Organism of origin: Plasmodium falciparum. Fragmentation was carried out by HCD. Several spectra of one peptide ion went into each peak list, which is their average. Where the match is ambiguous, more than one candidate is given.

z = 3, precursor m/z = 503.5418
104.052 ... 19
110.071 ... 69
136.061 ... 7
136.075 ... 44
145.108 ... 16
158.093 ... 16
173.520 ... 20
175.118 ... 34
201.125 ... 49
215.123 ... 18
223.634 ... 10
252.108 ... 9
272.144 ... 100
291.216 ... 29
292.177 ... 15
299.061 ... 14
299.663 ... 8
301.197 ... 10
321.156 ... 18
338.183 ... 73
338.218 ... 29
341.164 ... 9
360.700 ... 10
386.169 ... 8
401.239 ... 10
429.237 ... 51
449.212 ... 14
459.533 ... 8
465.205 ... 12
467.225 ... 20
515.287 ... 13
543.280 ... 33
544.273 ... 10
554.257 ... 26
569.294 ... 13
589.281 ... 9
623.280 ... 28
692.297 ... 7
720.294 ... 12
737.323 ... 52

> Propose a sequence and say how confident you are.
[+144.1021]-FHNMNS[+79.9663]SEYR
Posterior probability: 90%
Other candidates: [+144.1021]-FHNMNSS[+79.9663]EYR [5%]

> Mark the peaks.
Imm-M: 104.05
Imm-H: 110.07
Imm-Y: 136.08
cleaved tag: 145.11
y1-17: 158.09
y1: 175.12
b2(2+): 215.12
int(HN): 252.11
b3(2+): 272.14
b1: 292.18
y2-17: 321.16
y2: 338.18
b5-17(2+): 386.17
a2: 401.24
b2: 429.24
y3-18: 449.21
y3: 467.23
a3: 515.29
b3: 543.28
y4: 554.26
y5-98: 623.28
y6-98: 737.32